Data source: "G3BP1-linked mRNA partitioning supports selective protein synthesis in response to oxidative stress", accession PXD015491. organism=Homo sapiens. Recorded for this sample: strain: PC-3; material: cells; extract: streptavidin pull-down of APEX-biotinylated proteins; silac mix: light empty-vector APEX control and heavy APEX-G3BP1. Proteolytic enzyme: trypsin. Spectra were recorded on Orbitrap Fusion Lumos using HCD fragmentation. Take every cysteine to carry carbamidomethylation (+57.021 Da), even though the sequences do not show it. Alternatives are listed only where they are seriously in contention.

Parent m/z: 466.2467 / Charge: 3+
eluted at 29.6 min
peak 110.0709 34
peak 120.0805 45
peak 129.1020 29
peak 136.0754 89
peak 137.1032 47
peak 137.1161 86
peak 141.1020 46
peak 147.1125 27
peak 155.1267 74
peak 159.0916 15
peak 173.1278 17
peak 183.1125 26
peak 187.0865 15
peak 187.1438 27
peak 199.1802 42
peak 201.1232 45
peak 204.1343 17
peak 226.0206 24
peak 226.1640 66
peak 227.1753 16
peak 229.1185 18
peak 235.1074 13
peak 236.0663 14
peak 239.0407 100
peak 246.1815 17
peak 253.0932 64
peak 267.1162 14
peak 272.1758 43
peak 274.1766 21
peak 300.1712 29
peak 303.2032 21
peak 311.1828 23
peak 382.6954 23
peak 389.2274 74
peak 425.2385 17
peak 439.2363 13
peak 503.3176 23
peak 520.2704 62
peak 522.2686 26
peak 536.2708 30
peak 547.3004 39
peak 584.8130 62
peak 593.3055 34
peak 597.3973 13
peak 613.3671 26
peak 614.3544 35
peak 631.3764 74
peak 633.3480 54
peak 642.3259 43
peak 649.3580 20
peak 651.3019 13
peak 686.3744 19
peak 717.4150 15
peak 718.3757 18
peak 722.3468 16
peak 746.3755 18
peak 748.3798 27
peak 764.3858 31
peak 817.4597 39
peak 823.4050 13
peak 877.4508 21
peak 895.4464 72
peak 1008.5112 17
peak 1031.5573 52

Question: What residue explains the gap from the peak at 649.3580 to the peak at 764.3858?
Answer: The observed gap, 115.0278, agrees with the residue mass of aspartate (D), 115.0269.

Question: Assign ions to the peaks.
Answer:
H immonium	110.0709
F immonium	120.0805
Y immonium	136.0754
y1-H2O	137.1161
y1	155.1267
a2	201.1232
y2	226.1640
b2	229.1185
internal YA	235.1074
internal HK(+8.01)-CO	246.1815
internal DH	253.0932
internal HK(+8.01)	274.1766
b6++	382.6954
y3	389.2274
b7++	439.2363
y4	520.2704
internal DHK(+8.01)F	536.2708
y9++	584.8130
y5	633.3480
y10++	642.3259
b5	649.3580
b6-H2O	746.3755
y6	748.3798
b6	764.3858
y7	895.4464
b8	1008.5112
y8	1031.5573

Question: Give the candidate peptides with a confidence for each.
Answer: LDHK(+8.01)FDLMYAK(+8.01) (high, 99%)

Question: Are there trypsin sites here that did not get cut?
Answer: No missed sites.

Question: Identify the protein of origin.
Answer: Tubulin alpha chain-like 3 (TUBAL3, A6NHL2), residues 398 to 408; the same sequence is also encoded elsewhere (other genes: 6).

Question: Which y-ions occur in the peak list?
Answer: y1, y2, y3, y4, y5, y6, y7, y8, y9 and y10.